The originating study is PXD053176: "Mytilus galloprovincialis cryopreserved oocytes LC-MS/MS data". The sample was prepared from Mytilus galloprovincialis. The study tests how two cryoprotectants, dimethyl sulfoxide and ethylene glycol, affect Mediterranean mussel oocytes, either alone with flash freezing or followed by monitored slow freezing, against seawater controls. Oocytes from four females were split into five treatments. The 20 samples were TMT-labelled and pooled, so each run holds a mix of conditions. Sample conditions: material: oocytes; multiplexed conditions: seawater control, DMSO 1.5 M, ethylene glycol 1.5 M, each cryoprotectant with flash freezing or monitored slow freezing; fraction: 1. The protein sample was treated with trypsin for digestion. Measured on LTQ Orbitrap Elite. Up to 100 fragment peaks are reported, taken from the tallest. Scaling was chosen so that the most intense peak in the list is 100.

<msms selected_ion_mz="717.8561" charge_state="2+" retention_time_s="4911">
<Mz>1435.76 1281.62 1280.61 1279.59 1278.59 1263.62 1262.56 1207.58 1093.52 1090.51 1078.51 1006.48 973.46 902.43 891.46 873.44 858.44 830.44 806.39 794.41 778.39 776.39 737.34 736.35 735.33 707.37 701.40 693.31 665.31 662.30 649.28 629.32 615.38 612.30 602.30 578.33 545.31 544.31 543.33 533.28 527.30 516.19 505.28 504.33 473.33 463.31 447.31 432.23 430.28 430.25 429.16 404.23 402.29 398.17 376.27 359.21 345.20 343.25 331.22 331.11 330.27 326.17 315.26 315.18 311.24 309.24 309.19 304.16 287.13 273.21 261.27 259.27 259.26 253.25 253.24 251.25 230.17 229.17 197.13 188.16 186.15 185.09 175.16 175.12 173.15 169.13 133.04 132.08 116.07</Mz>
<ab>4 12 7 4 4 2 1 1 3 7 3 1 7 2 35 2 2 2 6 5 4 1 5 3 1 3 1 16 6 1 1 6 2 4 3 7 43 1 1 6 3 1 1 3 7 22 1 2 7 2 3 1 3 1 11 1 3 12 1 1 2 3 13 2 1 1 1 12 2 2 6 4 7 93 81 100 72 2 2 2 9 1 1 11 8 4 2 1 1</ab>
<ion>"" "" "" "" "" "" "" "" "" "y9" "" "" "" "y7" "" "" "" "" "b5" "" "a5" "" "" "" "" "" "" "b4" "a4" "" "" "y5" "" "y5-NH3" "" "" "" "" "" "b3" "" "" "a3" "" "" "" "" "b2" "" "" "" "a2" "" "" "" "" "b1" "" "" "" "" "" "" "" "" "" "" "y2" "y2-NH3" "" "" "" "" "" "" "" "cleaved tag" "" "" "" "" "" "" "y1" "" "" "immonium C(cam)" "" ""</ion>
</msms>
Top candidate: (+229.16)-DSTC(+57.02)IPVEER, probability 90%
Modifications: a TMT 6/10/11-plex tag on the N-terminus and carbamidomethylation on C4
Calculated monoisotopic mass: 1433.7023 Da
Intensity explained: 21%
Bond coverage: 7 of 9
Source protein: Farnesoic acid O-methyl transferase domain-containing protein (MGAL_10B025937, A0A8B6BT39)
Location: 191-200
Order not fixed by the main ion series: P6-E8